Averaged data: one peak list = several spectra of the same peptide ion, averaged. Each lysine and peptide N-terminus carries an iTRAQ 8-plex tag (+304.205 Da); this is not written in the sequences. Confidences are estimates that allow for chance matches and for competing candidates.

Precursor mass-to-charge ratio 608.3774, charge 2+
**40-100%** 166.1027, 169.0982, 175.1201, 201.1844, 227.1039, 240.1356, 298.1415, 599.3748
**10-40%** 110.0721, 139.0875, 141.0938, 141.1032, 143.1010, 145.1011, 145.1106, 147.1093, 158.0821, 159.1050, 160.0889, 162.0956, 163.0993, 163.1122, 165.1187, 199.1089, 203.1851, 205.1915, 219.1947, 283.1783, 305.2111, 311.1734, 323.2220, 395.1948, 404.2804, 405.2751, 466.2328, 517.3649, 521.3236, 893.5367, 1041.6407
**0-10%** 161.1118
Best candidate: VIVGRPDR, probable, 90%
Mods: only the fixed ones | Elemental formula: C46[13C]7H94N17[15N]O14 | Calculated monoisotopic mass: 1214.7402 Da | From protein: Probable L,D-transpeptidase YcbB (ycbB, P22525) | Location: 400-407 | Order taken from the database: V3-D7
Annotation: 175.1201 -> y1+, 305.2111 -> tag ion, 404.2804 -> b1+, 517.3649 -> b2+, 521.3236 -> b7++, 599.3748 -> parent-H2O++, 1041.6407 -> b7+

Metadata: The biological material was derived from Escherichia coli. Fragmented using HCD.